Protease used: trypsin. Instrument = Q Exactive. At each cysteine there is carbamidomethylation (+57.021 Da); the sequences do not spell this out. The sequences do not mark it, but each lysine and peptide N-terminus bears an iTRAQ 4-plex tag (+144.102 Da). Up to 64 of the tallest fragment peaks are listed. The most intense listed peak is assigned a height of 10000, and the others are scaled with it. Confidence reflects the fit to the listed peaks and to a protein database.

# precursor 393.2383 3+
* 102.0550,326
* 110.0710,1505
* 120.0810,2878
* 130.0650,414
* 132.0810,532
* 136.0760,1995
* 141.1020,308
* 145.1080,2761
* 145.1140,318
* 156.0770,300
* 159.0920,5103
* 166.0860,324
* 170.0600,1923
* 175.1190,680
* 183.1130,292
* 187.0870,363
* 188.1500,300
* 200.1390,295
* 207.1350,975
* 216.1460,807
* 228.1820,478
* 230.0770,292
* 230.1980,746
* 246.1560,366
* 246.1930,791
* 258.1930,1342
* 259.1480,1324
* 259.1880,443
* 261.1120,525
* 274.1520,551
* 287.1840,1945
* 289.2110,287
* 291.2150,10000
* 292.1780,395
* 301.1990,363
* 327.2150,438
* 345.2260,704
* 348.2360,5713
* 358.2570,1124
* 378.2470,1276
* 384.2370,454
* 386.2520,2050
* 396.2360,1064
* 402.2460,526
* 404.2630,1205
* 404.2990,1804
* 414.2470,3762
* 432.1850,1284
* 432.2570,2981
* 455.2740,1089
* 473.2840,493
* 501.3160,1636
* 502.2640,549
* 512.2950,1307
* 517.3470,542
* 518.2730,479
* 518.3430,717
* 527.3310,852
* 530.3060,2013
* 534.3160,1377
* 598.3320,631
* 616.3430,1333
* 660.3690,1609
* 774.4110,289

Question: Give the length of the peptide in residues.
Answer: Length: 8 residues.

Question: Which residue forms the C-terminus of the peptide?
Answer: K (lysine).

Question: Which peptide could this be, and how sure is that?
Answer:
1. LSSLDNLK: 0.99

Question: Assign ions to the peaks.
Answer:
| m/z | ion |
|---|---|
| 145.1080 | whole tag |
| 230.1980 | a1 |
| 258.1930 | b1 |
| 291.2150 | y1 |
| 327.2150 | b2-H2O |
| 345.2260 | b2 |
| 404.2630 | a3 |
| 404.2990 | y2 |
| 414.2470 | b3-H2O |
| 432.2570 | b3 |
| 501.3160 | y3-NH3 |
| 518.3430 | y3 |
| 527.3310 | b4-H2O |
| 616.3430 | y4-NH3 |
| 660.3690 | b5 |
| 774.4110 | b6 |

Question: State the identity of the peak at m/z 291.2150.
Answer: That's y1 at m/z 291.2150, in other words the last residue (K), charge 1+.

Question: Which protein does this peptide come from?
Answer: Cytoskeleton-associated protein 4 (Ckap4, Q8BMK4), residues 506 to 513.